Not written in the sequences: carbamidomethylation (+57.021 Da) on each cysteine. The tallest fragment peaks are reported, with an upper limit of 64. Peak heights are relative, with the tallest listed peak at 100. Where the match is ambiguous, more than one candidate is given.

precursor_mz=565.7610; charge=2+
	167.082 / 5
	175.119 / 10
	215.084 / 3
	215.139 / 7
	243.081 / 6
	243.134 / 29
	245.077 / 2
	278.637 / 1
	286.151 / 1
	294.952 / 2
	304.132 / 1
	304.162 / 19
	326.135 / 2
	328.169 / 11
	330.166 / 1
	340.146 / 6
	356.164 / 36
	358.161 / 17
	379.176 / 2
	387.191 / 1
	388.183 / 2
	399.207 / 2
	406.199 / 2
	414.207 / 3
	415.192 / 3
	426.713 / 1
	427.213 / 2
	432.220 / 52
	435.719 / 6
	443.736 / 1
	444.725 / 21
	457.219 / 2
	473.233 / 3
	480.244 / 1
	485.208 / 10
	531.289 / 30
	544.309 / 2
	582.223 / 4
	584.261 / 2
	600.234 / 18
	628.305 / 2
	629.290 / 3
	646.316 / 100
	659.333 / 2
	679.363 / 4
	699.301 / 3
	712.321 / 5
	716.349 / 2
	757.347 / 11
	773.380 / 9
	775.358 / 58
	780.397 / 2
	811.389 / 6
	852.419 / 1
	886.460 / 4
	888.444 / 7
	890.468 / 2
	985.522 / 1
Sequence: [Gln->pyro-Glu]-QMLEDVQER
How sure: 0.99
Also possible: nothing close
Modified residues: cyclisation to pyroglutamate on the N-terminus
Elemental formula: C46H75N13O18S
Monoisotopic mass: 1129.5074 Da
Precursor error: +0.1 ppm
Bond coverage: 7 of 8
Protein: Conserved oligomeric Golgi complex subunit 3 (COG3, Q96JB2)
Position in protein: 455-463
Organism: Homo sapiens
Precursor neutral mass: 1129.507 Da
Fragment ions: y5 (646.316), y6 (775.358), y3 (432.220), b3 (356.164), y4 (531.289), LE internal (243.134), y7^2+ (444.725), y2 (304.162), b5 (600.234), LED internal (358.161), a3 (328.169), y6-18 (757.347), b4 (485.208), y1 (175.119), y7 (888.444), LE-28 internal (215.139), y7-18^2+ (435.719), b2 (243.081), b5-18 (582.223), b6 (699.301), y5-17 (629.290), y3-17 (415.192), a2 (215.084), y3-18 (414.207), y6-18^2+ (379.176), y5-18 (628.305), ED internal (245.077), y6^2+ (388.183), y2-18 (286.151)

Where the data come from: The sample was obtained from Homo sapiens. Protease used: trypsin. MS2 fragmentation method: HCD.